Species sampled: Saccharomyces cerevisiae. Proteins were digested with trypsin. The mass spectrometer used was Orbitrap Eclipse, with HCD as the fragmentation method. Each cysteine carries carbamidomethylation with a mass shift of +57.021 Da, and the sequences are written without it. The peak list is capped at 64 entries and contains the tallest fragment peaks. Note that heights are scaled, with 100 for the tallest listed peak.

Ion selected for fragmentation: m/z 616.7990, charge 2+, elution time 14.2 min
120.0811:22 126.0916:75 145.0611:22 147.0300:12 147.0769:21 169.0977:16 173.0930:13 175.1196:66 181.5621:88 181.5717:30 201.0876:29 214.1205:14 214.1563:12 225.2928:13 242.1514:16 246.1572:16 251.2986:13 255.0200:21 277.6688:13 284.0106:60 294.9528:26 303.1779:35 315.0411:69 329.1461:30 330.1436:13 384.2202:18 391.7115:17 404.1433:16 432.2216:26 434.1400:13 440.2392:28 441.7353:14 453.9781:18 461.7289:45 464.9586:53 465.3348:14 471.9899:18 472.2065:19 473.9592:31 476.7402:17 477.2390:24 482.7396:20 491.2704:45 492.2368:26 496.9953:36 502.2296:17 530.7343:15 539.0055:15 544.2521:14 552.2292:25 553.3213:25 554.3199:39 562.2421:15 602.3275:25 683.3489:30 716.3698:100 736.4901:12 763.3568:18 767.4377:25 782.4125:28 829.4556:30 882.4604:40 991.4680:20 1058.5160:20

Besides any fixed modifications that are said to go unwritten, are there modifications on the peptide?
Yes, specifically acetylation on K7.

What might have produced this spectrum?
SSDNINK(+42.01)EGAR
Chance of being right: 99%

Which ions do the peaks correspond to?
126.0916 imm(K(ac)-NH3)
147.0769 a2
175.1196 y1
246.1572 y2
303.1779 y3
404.1433 b4
432.2216 y4
602.3275 y5
716.3698 y6
829.4556 y7

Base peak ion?
mz=716.3698; ion=y6; description=the last 6 residues (NKEGAR), charge 1+